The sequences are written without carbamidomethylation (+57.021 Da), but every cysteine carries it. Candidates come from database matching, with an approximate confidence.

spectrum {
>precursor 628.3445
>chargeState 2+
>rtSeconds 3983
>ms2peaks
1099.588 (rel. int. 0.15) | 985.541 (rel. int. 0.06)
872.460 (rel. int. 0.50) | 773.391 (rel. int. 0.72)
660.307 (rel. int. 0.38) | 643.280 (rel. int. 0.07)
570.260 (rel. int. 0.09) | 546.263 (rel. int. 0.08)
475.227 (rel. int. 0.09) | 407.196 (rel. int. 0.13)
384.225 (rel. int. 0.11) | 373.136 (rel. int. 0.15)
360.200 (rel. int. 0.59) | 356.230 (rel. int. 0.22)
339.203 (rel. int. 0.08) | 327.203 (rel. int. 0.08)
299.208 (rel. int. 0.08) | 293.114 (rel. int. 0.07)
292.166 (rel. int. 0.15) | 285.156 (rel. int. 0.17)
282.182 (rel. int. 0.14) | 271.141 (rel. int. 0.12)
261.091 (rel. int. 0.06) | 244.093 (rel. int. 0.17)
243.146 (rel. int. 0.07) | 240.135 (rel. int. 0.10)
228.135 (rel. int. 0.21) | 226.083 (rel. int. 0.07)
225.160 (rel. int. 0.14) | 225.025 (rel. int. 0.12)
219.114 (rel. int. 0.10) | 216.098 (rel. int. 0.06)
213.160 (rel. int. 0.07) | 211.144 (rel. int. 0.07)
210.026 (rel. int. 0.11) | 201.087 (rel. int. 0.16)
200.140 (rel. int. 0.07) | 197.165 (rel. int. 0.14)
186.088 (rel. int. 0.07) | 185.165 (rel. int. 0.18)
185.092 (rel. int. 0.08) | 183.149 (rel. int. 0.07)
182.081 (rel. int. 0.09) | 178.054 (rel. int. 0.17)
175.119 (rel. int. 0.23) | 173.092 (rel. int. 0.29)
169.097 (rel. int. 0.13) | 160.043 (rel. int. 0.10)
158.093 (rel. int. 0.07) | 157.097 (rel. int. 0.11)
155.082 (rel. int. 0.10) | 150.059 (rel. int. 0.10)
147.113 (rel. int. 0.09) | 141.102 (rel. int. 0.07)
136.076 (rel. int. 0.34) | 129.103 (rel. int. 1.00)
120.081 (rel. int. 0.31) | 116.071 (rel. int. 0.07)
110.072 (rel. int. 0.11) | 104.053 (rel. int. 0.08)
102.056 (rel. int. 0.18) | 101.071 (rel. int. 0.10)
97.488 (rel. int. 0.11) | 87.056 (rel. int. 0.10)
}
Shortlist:
#1 GVGGLVINADGQR, probable, 90%
PTMs: none; Formula: C52H90N18O18; Calculated monoisotopic mass: 1254.6680 Da; Precursor mass error: +5.1 ppm; Observed mass: 1254.674 Da
Assignments: 87.056 [Imm-N] | 101.071 [Imm-Q] | 129.103 [a_2] | 157.097 [b_2] | 158.093 [y_1-NH3] | 175.119 [y_1] | 185.165 [int. LV-CO] | 186.088 [int. NA] | 200.140 [int. IN-CO] | 213.160 [int. LV] | 228.135 [int. IN] | 243.146 [a_4] | 244.093 [int. ADG] | 271.141 [b_4] | 327.203 [int. VIN] | 356.230 [a_5] | 360.200 [y_3] | 384.225 [b_5] | 475.227 [y_4] | 546.263 [y_5] | 643.280 [y_6-NH3] | 660.307 [y_6] | 773.391 [y_7] | 872.460 [y_8] | 985.541 [y_9] | 1099.588 [y_11]

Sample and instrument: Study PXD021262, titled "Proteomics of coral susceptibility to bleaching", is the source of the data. Conditions of this sample: organism: Montipora capitata; material: coral tissue and skeletal matrix. Protein digestion was performed with trypsin. The peptide ions were fragmented by HCD; the mass spectrometer was Q Exactive.